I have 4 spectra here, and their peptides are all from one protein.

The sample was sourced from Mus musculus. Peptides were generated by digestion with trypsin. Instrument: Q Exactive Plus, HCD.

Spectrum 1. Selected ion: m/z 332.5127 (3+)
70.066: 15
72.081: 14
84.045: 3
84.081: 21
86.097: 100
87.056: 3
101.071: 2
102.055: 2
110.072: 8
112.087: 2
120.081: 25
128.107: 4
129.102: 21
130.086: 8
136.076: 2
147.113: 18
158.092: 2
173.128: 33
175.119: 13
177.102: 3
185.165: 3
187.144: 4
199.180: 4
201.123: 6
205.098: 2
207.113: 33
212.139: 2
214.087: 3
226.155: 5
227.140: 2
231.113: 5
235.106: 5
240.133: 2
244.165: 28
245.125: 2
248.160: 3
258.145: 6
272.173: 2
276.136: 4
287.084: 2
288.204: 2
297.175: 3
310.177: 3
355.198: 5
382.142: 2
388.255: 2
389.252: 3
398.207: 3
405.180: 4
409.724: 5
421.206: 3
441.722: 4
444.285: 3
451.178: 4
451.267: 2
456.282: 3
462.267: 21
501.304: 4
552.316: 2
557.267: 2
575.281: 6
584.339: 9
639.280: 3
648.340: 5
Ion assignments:
147.113	y1
244.165	y2
501.304	y4
648.340	y5
398.207	y6(2+)
441.722	y7(2+)
201.123	b2
129.102	y1-H2O
130.086	y1-NH3
226.155	y2-H2O
227.140	y2-NH3
355.198	y3-H2O
584.339	y5-CH4SO
409.724	y7-CH4SO(2+)
173.128	a2
207.113	int. SF-CO
235.106	int. SF
240.133	int. KE-H2O
258.145	int. KE
276.136	int. M(ox)K
382.142	int. SFM(ox)
405.180	int. M(ox)KE
70.066	immonium P
84.045	immonium E-H2O
84.081	immonium K-NH3
86.097	immonium L/I
102.055	immonium E
120.081	immonium F
Top hit: LSFM(ox)KEPK
Assignment confidence: 99%
Alternatives: none

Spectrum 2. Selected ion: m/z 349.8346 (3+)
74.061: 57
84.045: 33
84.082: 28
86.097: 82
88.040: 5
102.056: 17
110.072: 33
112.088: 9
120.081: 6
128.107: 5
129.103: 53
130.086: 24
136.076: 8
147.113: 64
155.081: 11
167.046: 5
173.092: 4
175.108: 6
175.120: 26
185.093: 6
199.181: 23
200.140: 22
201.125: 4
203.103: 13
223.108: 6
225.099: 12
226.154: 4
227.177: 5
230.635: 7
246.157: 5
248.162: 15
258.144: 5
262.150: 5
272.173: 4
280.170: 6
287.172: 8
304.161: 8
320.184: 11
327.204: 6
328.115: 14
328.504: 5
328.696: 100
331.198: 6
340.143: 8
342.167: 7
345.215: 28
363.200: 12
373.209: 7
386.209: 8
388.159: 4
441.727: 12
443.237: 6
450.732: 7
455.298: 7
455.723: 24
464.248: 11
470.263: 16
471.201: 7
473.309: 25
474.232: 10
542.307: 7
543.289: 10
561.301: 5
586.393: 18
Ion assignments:
175.120	y1
304.161	y2
230.635	y3(2+)
280.170	y4(2+)
328.696	y5(2+)
386.209	y6(2+)
450.732	y7(2+)
443.237	y3-NH3
542.307	y4-NH3
320.184	y5-NH3(2+)
441.727	y7-H2O(2+)
328.115	b3-CH4SO
328.504	prec-CH4SO(3+)
84.045	immonium E-H2O
88.040	immonium D
102.056	immonium E
112.088	immonium R-NH3
Top hit: M(ox)EDPVRER
Assignment confidence: 99%
Alternatives: none

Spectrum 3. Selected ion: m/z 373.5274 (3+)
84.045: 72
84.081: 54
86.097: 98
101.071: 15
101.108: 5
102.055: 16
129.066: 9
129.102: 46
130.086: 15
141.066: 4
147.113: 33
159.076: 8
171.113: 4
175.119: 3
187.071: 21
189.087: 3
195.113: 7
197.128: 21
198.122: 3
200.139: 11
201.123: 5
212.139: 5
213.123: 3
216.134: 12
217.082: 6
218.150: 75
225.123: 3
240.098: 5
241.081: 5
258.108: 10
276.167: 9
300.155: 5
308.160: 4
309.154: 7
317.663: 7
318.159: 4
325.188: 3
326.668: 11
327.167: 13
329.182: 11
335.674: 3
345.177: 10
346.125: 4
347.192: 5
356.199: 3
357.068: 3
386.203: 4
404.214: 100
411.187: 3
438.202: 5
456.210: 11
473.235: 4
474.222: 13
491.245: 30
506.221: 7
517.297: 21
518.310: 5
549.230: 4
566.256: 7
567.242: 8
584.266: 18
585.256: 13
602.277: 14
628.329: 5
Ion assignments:
147.113	y1
218.150	y2
347.192	y3
404.214	y4
517.297	y5
216.134	b2
345.177	b3
474.222	b4
602.277	b5
129.102	y1-H2O
130.086	y1-NH3
200.139	y2-H2O
201.123	y2-NH3
329.182	y3-H2O
386.203	y4-H2O
628.329	y6-NH3
198.122	b2-H2O
327.167	b3-H2O
456.210	b4-H2O
584.266	b5-H2O
585.256	b5-NH3
101.108	a1
159.076	int. GE-CO
171.113	int. IG
187.071	int. GE
189.087	int. SE-CO
217.082	int. SE
240.098	int. EQ-H2O
258.108	int. EQ
300.155	int. IGE
346.125	int. SEE
84.045	immonium E-H2O
84.081	immonium K-NH3
86.097	immonium L/I
101.071	immonium Q
102.055	immonium E
Top hit: KSEEQIGEAK
Assignment confidence: 99%
Alternatives: none

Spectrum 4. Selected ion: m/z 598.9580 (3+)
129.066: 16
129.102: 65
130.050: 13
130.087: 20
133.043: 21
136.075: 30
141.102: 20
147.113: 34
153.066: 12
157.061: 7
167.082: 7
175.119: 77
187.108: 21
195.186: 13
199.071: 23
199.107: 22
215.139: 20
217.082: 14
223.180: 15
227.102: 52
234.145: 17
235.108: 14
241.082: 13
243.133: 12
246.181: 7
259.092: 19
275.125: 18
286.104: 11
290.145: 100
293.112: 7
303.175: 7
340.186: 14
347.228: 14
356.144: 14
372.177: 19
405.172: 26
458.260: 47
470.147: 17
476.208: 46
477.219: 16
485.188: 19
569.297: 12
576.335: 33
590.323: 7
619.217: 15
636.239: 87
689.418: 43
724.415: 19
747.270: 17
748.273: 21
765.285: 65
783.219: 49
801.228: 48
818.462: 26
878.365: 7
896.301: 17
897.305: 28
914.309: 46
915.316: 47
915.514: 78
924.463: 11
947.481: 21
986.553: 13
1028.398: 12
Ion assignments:
147.113	y1
234.145	y2
347.228	y3
576.335	y5
689.418	y6
818.462	y7
915.514	y8
458.260	y8(2+)
187.108	b2
129.102	y1-H2O
130.087	y1-NH3
Top hit: VSSSSSESEPELTQLSK
Assignment confidence: 99%
Alternatives: none

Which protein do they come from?
Ankyrin-2 (Ank2, Q8C8R3).